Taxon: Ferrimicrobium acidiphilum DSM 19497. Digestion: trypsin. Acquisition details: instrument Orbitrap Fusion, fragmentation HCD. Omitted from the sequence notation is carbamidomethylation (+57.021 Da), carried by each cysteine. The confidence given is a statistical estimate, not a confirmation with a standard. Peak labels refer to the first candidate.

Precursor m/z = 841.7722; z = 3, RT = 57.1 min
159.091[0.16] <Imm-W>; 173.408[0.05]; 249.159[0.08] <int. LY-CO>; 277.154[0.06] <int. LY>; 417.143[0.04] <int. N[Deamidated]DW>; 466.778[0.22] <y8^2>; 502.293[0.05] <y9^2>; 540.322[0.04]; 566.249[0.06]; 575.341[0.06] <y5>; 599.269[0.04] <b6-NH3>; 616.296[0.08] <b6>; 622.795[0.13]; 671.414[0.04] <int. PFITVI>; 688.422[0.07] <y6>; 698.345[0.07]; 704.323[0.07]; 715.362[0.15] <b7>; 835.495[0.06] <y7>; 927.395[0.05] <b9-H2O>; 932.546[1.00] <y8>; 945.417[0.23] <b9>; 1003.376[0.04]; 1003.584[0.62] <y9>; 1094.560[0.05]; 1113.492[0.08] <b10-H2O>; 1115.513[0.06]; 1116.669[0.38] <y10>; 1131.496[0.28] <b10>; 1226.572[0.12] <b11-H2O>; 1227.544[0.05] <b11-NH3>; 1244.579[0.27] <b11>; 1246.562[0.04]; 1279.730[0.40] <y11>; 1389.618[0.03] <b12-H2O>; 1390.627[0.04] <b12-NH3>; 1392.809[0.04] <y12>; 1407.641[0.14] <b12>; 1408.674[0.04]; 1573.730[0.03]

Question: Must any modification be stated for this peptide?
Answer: Yes, the peptide carries deamidation on N8.

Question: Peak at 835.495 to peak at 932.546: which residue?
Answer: The gap amounts to 97.051; the matching residue is proline (P) at residue mass 97.053.

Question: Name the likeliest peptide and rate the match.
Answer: QITSDAVN[Deamidated]DWLYIAPFITVIDK [0.95]

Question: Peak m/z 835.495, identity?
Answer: What appears at m/z 835.495 is y7, namely the last 7 residues (FITVIDK), charge 1+.

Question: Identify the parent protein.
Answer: Heme-binding protein A (hbpA, A0A0D8FTQ9), residues 468 to 489.